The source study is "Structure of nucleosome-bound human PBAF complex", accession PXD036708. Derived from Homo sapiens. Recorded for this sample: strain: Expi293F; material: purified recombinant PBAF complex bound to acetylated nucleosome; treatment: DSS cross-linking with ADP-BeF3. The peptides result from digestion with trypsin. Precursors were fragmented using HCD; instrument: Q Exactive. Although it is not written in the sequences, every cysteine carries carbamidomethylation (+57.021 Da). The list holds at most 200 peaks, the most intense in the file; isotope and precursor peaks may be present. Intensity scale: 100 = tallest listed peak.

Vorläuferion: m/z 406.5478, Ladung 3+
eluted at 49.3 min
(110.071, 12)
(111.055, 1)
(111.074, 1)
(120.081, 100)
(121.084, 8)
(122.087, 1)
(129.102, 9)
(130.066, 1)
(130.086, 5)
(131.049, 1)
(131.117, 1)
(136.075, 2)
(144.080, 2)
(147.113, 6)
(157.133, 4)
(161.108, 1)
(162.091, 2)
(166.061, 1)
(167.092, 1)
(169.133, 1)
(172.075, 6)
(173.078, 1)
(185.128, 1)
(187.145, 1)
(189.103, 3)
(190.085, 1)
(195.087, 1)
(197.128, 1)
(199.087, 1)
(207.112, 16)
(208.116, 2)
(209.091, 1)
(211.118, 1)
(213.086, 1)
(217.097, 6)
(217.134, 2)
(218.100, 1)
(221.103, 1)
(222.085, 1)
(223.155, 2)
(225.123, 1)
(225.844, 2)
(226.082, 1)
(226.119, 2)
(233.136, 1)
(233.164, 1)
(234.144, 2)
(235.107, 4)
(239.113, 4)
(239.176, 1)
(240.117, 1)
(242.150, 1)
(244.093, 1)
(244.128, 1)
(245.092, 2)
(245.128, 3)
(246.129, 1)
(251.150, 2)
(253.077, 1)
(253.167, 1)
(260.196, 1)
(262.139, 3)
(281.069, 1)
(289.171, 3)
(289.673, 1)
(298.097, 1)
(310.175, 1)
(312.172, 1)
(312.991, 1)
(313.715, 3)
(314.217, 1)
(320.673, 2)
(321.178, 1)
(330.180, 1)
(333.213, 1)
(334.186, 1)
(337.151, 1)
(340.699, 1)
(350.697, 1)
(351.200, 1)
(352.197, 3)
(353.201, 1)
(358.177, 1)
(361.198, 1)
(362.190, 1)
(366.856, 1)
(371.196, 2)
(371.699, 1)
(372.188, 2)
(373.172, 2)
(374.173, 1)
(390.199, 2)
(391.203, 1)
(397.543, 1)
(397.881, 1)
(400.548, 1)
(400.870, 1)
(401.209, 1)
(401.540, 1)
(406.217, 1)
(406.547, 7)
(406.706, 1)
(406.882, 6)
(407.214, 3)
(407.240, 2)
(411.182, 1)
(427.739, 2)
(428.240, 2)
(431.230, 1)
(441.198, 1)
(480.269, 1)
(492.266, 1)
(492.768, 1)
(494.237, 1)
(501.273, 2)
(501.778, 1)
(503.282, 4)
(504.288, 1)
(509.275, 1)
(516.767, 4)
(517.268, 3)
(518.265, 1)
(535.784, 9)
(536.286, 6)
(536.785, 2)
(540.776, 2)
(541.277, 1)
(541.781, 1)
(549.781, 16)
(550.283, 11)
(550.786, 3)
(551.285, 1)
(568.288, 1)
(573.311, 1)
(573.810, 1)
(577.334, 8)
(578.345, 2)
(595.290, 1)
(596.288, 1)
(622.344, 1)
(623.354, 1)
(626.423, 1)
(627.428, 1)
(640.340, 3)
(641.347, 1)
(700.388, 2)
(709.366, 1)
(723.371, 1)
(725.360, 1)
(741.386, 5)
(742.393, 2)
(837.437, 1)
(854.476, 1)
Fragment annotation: 147.113 -> y1 | 262.139 -> y2 | 390.199 -> y3 | 503.282 -> y4 | 640.340 -> y5 | 320.673 -> y5++ | 741.386 -> y6 | 371.196 -> y6++ | 854.476 -> y7 | 427.739 -> y7++ | 501.273 -> y8++ | 535.784 -> y9++ | 217.097 -> b2 | 358.177 -> b6++ | 129.102 -> y1-H2O | 130.086 -> y1-NH3 | 244.128 -> y2-H2O | 372.188 -> y3-H2O | 373.172 -> y3-NH3 | 723.371 -> y6-H2O | 362.190 -> y6-H2O++ | 837.437 -> y7-NH3 | 492.266 -> y8-H2O++ | 199.087 -> b2-H2O | 189.103 -> a2 | 400.548 -> p-H2O+++ | 400.870 -> p-NH3+++ | 406.547 -> p+++ | 211.118 -> internal-TH-CO | 221.103 -> internal-TH-H2O | 223.155 -> internal-HL-CO | 239.113 -> internal-TH | 242.150 -> internal-LQ | 244.093 -> internal-QD | 251.150 -> internal-HL | 312.172 -> internal-S[Dehydrated]FI-H2O | 330.180 -> internal-S[Dehydrated]FI | 334.186 -> internal-ITH-H2O | 352.197 -> internal-ITH | 431.230 -> internal-S[Dehydrated]FIT | 494.237 -> internal-HLQD | 110.071 -> imm. H | 120.081 -> imm. F | 111.074 -> imm. H iso1 | 121.084 -> imm. F iso1 | 122.087 -> imm. F iso2 | 218.100 -> b2 iso1 | 240.117 -> internal-TH iso1 | 353.201 -> internal-ITH iso1 | 371.699 -> y6++ iso1 | 374.173 -> y3-NH3 iso1 | 391.203 -> y3 iso1 | 406.882 -> p+++ iso1 | 407.214 -> p+++ iso2 | 428.240 -> y7++ iso1 | 492.768 -> y8-H2O++ iso1 | 501.778 -> y8++ iso1 | 504.288 -> y4 iso1 | 536.286 -> y9++ iso1 | 536.785 -> y9++ iso2 | 641.347 -> y5 iso1 | 742.393 -> y6 iso1
Call: FS[Dehydrated]FITHLQDK
Probability: 0.85
Alternatives: none of these, probability 0.15
Chemical formula: C58H84N14O15
Theoretical neutral mass: 1216.6241 Da
Precursor mass error: -2.0 ppm
Backbone bonds with an ion: 9 of 9
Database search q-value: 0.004
Protein match: AT-rich interactive domain-containing protein 2 (ARID2, Q68CP9)
Order taken from the database: none